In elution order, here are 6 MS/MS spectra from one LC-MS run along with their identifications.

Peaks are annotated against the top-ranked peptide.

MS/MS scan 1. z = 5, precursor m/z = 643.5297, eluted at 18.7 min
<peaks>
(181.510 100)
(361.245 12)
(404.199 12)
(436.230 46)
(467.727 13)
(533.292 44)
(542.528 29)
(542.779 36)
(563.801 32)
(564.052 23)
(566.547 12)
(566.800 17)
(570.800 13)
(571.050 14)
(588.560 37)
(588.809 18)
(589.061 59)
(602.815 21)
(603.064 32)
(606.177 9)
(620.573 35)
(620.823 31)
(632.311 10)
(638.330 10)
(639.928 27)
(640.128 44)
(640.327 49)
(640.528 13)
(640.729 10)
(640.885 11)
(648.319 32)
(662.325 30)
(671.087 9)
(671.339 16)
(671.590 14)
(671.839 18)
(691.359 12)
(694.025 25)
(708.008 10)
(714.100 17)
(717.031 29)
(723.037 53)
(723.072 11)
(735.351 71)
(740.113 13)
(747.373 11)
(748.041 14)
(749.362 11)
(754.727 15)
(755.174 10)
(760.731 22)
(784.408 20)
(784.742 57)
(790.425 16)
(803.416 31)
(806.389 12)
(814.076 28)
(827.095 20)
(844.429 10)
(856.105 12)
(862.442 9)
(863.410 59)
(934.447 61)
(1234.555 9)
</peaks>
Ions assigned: 361.245 (y3), 648.319 (y6), 735.351 (y7), 806.389 (y8), 863.410 (y9), 934.447 (y10), 467.727 (y10(2+)), 749.362 (y15(2+)), 436.230 (b5), 662.325 (b7), 862.442 (b9), 691.359 (b13(2+)), 790.425 (b15(2+)), 694.025 (b19(3+)), 723.037 (b20(3+)), 760.731 (b21(3+)), 784.408 (b22(3+)), 803.416 (b23(3+)), 827.095 (b24(3+)), 856.105 (b25(3+)), 844.429 (b9-H2O), 639.928 (precursor-H2O(5+)), 640.128 (precursor-NH3(5+)), 640.327 (precursor-NH3(5+) 13C), 640.528 (precursor-NH3(5+) 13C2), 640.729 (precursor-NH3(5+) 13C3)
Top candidate: HGGALPELSLYKDVVHPEHSLAGASDGDTLK
Confidence in the match: 99%
Competing matches: none in contention
Error: +0.6 ppm

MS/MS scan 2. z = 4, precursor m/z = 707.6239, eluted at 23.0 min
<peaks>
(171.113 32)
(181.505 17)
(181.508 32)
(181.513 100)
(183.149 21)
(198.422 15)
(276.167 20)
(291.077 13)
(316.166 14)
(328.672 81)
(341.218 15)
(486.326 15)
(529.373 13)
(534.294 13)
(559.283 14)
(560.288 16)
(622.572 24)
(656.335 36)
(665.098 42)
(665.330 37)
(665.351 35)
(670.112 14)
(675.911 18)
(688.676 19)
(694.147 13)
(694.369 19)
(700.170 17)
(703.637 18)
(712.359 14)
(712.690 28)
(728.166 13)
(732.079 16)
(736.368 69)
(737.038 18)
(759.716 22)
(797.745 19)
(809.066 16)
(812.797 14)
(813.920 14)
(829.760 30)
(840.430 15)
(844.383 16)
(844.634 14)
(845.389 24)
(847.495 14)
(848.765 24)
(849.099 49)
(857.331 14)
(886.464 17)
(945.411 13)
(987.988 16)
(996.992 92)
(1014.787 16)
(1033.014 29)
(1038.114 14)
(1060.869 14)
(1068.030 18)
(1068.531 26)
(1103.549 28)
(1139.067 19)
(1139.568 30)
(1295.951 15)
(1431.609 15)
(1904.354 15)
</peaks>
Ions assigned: 996.992 (y19(2+)), 688.676 (y20(3+)), 1068.030 (y21(2+)), 712.359 (y21(3+)), 1103.549 (y22(2+)), 1139.067 (y23(2+)), 759.716 (y23(3+)), 829.760 (y25(3+)), 848.765 (y26(3+)), 886.464 (y27(3+)), 665.098 (y27(4+)), 171.113 (b2), 341.218 (b4), 987.988 (y19-H2O(2+)), 665.351 (y27(4+) 13C), 712.690 (y21(3+) 13C), 849.099 (y26(3+) 13C), 1068.531 (y21(2+) 13C), 1139.568 (y23(2+) 13C)
Top candidate: VALGPLAAAAPGEAGHTAKGPAEFELPER
Confidence in the match: 90%
Competing matches: none in contention
Error: +0.0 ppm

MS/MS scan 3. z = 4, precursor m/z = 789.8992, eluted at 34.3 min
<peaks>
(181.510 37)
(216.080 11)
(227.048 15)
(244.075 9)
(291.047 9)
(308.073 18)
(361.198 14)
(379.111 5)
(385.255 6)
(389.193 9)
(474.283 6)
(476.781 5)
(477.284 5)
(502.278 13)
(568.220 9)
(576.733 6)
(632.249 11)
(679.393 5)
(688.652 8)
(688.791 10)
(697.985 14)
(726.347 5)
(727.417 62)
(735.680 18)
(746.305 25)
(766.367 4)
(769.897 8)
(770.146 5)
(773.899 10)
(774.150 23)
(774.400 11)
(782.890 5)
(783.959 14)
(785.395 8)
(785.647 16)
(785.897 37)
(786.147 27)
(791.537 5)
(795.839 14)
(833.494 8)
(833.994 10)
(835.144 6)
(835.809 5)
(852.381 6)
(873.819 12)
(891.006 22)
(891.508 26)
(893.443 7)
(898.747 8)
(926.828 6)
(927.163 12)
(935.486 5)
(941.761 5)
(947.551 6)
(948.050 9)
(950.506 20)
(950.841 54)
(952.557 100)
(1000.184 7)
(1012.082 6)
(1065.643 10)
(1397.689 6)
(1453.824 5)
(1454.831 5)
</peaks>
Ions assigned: 385.255 (y3), 952.557 (y8), 476.781 (y8(2+)), 1065.643 (y9), 1453.824 (y13), 727.417 (y13(2+)), 783.959 (y14(2+)), 833.494 (y15(2+)), 891.006 (y16(2+)), 947.551 (y17(2+)), 835.144 (y22(3+)), 926.828 (y24(3+)), 950.506 (y25(3+)), 308.073 (b2), 379.111 (b3), 568.220 (b9(2+)), 632.249 (b10(2+)), 688.791 (b11(2+)), 746.305 (b12(2+)), 795.839 (b13(2+)), 852.381 (b14(2+)), 697.985 (b18(3+)), 735.680 (b19(3+)), 244.075 (b2-CH4SO), 773.899 (precursor-CH4SO(4+)), 785.395 (precursor-H2O(4+)), 785.647 (precursor-NH3(4+)), 389.193 (int(PGPH)), 502.278 (int(PGPHI)), 477.284 (y8(2+) 13C), 774.150 (precursor-CH4SO(4+) 13C), 774.400 (precursor-CH4SO(4+) 13C2), 785.897 (precursor-NH3(4+) 13C), 786.147 (precursor-NH3(4+) 13C2), 833.994 (y15(2+) 13C), 891.508 (y16(2+) 13C), 927.163 (y24(3+) 13C), 948.050 (y17(2+) 13C), 950.841 (y25(3+) 13C), 1454.831 (y13 13C)
Top candidate: C[Carbamidomethyl]M[Oxidation]AC[Carbamidomethyl]DRPLDQLDVLPGPHIPTQQLPIR
Confidence in the match: 90%
Competing matches: none in contention
Error: -0.0 ppm

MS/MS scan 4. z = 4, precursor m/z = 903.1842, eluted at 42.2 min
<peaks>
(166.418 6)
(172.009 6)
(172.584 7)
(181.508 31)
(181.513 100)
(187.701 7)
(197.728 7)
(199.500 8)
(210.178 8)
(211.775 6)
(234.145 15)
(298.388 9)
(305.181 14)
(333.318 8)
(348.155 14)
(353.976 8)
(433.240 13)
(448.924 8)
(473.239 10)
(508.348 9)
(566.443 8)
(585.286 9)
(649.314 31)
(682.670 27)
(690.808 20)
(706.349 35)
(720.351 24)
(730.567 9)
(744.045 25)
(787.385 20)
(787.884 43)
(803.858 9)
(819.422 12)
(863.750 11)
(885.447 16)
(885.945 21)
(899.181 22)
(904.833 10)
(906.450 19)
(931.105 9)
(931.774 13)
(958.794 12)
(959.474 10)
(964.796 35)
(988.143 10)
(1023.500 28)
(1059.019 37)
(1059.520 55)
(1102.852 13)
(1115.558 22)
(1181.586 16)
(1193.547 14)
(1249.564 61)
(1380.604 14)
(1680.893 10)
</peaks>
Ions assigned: 234.145 (y2), 305.181 (y3), 433.240 (y5), 649.314 (y7), 720.351 (y8), 819.422 (y9), 906.450 (y10), 1249.564 (y14), 1380.604 (y15), 690.808 (y15(2+)), 787.385 (b15(2+)), 885.447 (b17(2+)), 1023.500 (b19(2+)), 682.670 (b19(3+)), 1059.019 (b20(2+)), 706.349 (b20(3+)), 1115.558 (b21(2+)), 744.045 (b21(3+)), 863.750 (b25(3+)), 931.105 (b27(3+)), 348.155 (int(FEA)), 473.239 (int(PVFE)), 885.945 (b17(2+) 13C), 1059.520 (b20(2+) 13C)
Top candidate: MHSAEHGSKPMPGLLPVFEAIMGGNDSVASEGAASK
Confidence in the match: 90%
Competing matches: none in contention
Error: +0.4 ppm

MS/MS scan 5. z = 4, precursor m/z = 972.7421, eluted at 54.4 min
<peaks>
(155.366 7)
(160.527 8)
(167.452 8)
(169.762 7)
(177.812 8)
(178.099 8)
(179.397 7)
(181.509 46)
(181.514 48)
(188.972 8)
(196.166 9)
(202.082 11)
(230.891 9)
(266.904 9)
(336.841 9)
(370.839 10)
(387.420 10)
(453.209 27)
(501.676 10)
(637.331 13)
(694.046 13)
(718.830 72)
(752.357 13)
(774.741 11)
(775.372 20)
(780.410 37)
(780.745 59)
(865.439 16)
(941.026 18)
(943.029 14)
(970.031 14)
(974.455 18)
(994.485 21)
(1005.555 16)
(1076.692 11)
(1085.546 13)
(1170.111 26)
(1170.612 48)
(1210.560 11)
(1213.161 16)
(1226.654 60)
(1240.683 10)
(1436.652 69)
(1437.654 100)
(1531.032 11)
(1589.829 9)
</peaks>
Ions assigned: 453.209 (y3), 637.331 (y5), 752.357 (y6), 865.439 (y7), 994.485 (y8), 1210.560 (y10), 1436.652 (y12), 718.830 (y12(2+)), 775.372 (y13(2+)), 1240.683 (b11), 941.026 (b17(2+)), 1170.111 (b22(2+)), 780.410 (b22(3+)), 1226.654 (b23(2+)), 202.082 (int(SN)), 780.745 (b22(3+) 13C), 1170.612 (b22(2+) 13C), 1437.654 (y12 13C)
Top candidate: LFDNGNKRVPVPLISMVGASNELPESEELDALYDR
Confidence in the match: 90%
Competing matches: none in contention
Error: -0.5 ppm

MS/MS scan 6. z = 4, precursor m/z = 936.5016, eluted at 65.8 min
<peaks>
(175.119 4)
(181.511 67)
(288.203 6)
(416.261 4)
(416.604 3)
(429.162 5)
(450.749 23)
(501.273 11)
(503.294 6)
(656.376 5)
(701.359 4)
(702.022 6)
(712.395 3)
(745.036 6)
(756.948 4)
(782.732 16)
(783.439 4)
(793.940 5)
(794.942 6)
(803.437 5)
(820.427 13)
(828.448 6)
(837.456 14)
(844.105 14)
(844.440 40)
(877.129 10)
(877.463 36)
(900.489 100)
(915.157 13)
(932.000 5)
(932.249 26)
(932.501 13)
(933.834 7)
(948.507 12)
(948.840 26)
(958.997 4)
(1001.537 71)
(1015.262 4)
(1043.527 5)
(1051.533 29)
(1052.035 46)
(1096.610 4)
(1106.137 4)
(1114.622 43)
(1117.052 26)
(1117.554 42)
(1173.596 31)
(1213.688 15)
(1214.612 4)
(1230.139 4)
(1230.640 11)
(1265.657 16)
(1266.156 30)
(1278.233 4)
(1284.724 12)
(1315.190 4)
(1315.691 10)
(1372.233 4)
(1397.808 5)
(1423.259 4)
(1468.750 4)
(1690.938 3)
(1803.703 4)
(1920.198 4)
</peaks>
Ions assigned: 175.119 (y1), 288.203 (y2), 416.261 (y3), 503.294 (y4), 803.437 (y7), 900.489 (y8), 450.749 (y8(2+)), 1001.537 (y9), 501.273 (y9(2+)), 1114.622 (y10), 1213.688 (y11), 1284.724 (y12), 1397.808 (y13), 656.376 (b12(2+)), 793.940 (b14(2+)), 837.456 (b15(2+)), 1051.533 (b19(2+)), 701.359 (b19(3+)), 1117.052 (b20(2+)), 745.036 (b20(3+)), 1173.596 (b21(2+)), 782.732 (b21(3+)), 1230.139 (b22(2+)), 820.427 (b22(3+)), 1265.657 (b23(2+)), 844.105 (b23(3+)), 1315.190 (b24(2+)), 877.129 (b24(3+)), 948.507 (b26(3+)), 1096.610 (y10-H2O), 828.448 (b15-H2O(2+)), 877.463 (b16-NH3(2+)), 932.000 (precursor-H2O(4+)), 932.249 (precursor-NH3(4+)), 429.162 (int(PTDD)), 844.440 (b23(3+) 13C), 932.501 (precursor-NH3(4+) 13C), 948.840 (b26(3+) 13C), 1052.035 (b19(2+) 13C), 1117.554 (b20(2+) 13C), 1230.640 (b22(2+) 13C), 1266.156 (b23(2+) 13C), 1315.691 (b24(2+) 13C)
Top candidate: MRLDLSKPVLSAQFSPTDDMLLAVLTPNSVSQLR
Confidence in the match: 90%
Competing matches: none in contention
Error: -0.7 ppm

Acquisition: The sample comes from Chlamydomonas reinhardtii. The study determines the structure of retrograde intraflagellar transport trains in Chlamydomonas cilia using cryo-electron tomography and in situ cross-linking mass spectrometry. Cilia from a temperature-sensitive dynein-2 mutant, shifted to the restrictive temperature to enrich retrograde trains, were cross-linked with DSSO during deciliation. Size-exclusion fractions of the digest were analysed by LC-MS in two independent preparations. The peptides result from digestion with trypsin. The measurements were made on Orbitrap Eclipse.